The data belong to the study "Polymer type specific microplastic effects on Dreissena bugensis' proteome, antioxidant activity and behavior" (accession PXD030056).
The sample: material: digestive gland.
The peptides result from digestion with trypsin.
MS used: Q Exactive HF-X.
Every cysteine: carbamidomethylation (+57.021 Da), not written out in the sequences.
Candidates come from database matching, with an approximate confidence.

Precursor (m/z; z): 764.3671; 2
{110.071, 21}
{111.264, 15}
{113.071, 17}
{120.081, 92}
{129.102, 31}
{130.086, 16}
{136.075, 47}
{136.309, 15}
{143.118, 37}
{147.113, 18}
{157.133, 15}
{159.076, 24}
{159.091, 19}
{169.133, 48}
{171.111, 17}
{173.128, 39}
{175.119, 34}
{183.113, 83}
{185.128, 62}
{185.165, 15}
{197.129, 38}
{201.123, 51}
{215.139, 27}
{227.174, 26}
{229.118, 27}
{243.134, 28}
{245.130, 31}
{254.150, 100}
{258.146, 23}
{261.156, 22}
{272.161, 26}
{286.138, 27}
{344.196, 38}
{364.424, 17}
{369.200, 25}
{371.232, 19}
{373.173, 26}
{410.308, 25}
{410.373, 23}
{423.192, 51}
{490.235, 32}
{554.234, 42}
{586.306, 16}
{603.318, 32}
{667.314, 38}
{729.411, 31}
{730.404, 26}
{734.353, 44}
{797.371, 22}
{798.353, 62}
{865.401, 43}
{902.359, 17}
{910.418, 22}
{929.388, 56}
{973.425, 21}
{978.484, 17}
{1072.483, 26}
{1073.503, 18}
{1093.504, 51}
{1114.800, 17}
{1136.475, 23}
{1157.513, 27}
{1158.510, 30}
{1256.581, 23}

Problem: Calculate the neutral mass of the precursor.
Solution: The neutral mass is 1526.720 Da, from (m/z − 1.00728) × 2.

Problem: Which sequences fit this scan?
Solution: LSAVDLMMLMM(ox)EK
Est. probability: 0.95
Not ruled out: none found

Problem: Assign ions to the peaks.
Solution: 147.113 = y1, 423.192 = y3, 554.234 = y4, 667.314 = y5, 798.353 = y6, 929.388 = y7, 1157.513 = y9, 1256.581 = y10, 201.123 = b2, 272.161 = b3, 371.232 = b4, 129.102 = y1-H2O, 130.086 = y1-NH3, 258.146 = y2-H2O, 490.235 = y4-CH4SO, 603.318 = y5-CH4SO, 865.401 = y7-CH4SO, 978.484 = y8-CH4SO, 183.113 = b2-H2O, 254.150 = b3-H2O, 173.128 = a2, 286.138 = internal-AVD, 373.173 = internal-SAVD, 1158.510 = y9+i

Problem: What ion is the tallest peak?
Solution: The ion observed at m/z 254.150 is b3-H2O. It represents the first 3 residues (LSA), charge 1+ after loss of water.